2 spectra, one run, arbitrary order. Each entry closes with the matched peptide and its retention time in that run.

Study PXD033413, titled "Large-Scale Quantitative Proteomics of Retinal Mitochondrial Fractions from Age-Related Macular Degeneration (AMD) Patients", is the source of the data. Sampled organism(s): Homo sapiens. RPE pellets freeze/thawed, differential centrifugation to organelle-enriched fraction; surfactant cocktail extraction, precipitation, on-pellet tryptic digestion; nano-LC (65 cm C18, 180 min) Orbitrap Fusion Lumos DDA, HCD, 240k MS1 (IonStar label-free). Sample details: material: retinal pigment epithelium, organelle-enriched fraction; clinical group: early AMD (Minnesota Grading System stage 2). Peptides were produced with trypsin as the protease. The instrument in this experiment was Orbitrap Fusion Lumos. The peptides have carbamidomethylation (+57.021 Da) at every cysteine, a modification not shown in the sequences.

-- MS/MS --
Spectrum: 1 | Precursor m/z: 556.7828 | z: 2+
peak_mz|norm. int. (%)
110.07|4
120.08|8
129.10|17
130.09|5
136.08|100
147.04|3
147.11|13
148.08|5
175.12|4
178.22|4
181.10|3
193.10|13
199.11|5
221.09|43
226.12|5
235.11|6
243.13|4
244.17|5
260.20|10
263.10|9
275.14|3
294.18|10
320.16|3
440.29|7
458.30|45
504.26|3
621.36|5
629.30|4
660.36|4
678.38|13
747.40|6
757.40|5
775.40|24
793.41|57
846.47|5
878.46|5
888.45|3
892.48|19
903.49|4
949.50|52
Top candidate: YGVS[Formyl]GYPTLK
Assignment confidence: 90%
Assigned peaks: 136.08 [imm(Y)]; 793.41 [y7]; 949.50 [y9]; 458.30 [y4]; 221.09 [b2]; 775.40 [y7-H2O]; 892.48 [y8]; 129.10 [y1-H2O]; 147.11 [y1]; 193.10 [a2]; 678.38 [y6]; 260.20 [y2]; 440.29 [y4-H2O]; 130.09 [y1-NH3]; 621.36 [y5]; 199.11 [internal PT]; 181.10 [internal PT-H2O]; 320.16 [b3]
Eluted at 54.4 min

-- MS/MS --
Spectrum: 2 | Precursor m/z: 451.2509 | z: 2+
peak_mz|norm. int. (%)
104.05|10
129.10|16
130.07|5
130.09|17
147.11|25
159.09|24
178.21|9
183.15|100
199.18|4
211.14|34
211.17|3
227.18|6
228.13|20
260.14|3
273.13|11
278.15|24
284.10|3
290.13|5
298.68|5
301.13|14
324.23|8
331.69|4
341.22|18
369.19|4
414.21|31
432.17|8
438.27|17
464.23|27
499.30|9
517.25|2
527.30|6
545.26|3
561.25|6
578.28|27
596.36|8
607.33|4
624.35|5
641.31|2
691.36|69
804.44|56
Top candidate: PLLNWMK
Assignment confidence: 99%
Assigned peaks: 183.15 [a2]; 691.36 [y5]; 804.44 [y6]; 211.14 [b2]; 414.21 [internal LNW]; 464.23 [y3]; 578.28 [y4]; 147.11 [y1]; 159.09 [imm(W)]; 278.15 [y2]; 228.13 [internal LN]; 341.22 [internal LLN]; 130.09 [y1-NH3]; 438.27 [b4]; 129.10 [y1-H2O]; 301.13 [internal NW]; 273.13 [internal NW-CO]; 104.05 [imm(M)]; 432.17 [internal NWM]; 324.23 [b3]; 596.36 [a5]; 527.30 [internal LLNW]; 227.18 [internal LL]; 561.25 [y4-NH3]; 624.35 [b5]; 607.33 [b5-NH3]; 199.18 [internal LL-CO]; 260.14 [y2-H2O]; 545.26 [internal LNWM]
Eluted at 130.7 min